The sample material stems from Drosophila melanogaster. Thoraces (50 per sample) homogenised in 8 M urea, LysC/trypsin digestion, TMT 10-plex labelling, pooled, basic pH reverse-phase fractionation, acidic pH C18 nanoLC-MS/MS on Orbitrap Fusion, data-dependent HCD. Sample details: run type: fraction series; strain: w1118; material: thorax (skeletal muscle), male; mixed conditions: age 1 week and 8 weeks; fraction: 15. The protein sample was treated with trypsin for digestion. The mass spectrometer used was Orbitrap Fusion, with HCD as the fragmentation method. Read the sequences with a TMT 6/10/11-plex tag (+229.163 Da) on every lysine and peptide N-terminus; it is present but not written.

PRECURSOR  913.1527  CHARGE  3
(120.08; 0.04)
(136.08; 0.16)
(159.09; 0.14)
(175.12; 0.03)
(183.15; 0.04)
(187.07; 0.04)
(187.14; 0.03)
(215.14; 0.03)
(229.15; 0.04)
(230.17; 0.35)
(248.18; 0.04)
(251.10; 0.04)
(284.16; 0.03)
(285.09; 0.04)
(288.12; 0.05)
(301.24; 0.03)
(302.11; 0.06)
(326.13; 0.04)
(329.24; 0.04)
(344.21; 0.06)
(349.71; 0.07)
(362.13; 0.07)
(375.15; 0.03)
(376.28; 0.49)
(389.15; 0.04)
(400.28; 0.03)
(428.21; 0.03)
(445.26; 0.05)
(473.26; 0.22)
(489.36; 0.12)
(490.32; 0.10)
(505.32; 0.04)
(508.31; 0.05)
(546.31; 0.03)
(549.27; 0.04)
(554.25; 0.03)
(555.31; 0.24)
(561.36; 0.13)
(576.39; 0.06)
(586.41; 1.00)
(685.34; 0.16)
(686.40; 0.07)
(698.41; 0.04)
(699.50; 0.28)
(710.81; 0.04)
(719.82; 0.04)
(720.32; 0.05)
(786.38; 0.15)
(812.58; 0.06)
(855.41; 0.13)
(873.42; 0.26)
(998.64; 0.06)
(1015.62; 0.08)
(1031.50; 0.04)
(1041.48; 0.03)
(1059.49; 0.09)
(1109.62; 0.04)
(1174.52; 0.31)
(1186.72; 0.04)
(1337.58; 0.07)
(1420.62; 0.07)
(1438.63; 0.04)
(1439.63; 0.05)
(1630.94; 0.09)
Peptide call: NEPDTSWDYTLSTGEILPIK, high
Monoisotopic mass: 2736.4264 Da
Precursor mass error: +3.6 ppm
Explained intensity: 73%
Bond coverage: 16 of 19
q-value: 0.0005
Peak annotations:
(120.08; 0.04) [unassigned]
(136.08; 0.16) [Y immonium]
(159.09; 0.14) [W immonium]
(175.12; 0.03) [unassigned]
(183.15; 0.04) [unassigned]
(187.07; 0.04) [GE internal]
(187.14; 0.03) [TL-CO internal]
(215.14; 0.03) [TL internal]
(229.15; 0.04) [unassigned]
(230.17; 0.35) [whole tag]
(248.18; 0.04) [unassigned]
(251.10; 0.04) [unassigned]
(284.16; 0.03) [unassigned]
(285.09; 0.04) [unassigned]
(288.12; 0.05) [TGE internal]
(301.24; 0.03) [unassigned]
(302.11; 0.06) [WD internal]
(326.13; 0.04) [unassigned]
(329.24; 0.04) [unassigned]
(344.21; 0.06) [b1]
(349.71; 0.07) [unassigned]
(362.13; 0.07) [unassigned]
(375.15; 0.03) [STGE internal]
(376.28; 0.49) [y1]
(389.15; 0.04) [SWD internal]
(400.28; 0.03) [unassigned]
(428.21; 0.03) [unassigned]
(445.26; 0.05) [a2]
(473.26; 0.22) [b2]
(489.36; 0.12) [y2]
(490.32; 0.10) [unassigned]
(505.32; 0.04) [unassigned]
(508.31; 0.05) [unassigned]
(546.31; 0.03) [unassigned]
(549.27; 0.04) [unassigned]
(554.25; 0.03) [unassigned]
(555.31; 0.24) [unassigned]
(561.36; 0.13) [unassigned]
(576.39; 0.06) [unassigned]
(586.41; 1.00) [y3]
(685.34; 0.16) [b4]
(686.40; 0.07) [unassigned]
(698.41; 0.04) [unassigned]
(699.50; 0.28) [y4]
(710.81; 0.04) [unassigned]
(719.82; 0.04) [unassigned]
(720.32; 0.05) [unassigned]
(786.38; 0.15) [b5]
(812.58; 0.06) [y5]
(855.41; 0.13) [b6-H2O]
(873.42; 0.26) [b6]
(998.64; 0.06) [y7]
(1015.62; 0.08) [unassigned]
(1031.50; 0.04) [a7]
(1041.48; 0.03) [b7-H2O]
(1059.49; 0.09) [b7]
(1109.62; 0.04) [unassigned]
(1174.52; 0.31) [b8]
(1186.72; 0.04) [y9]
(1337.58; 0.07) [b9]
(1420.62; 0.07) [b10-H2O]
(1438.63; 0.04) [b10]
(1439.63; 0.05) [b10 M+1]
(1630.94; 0.09) [unassigned]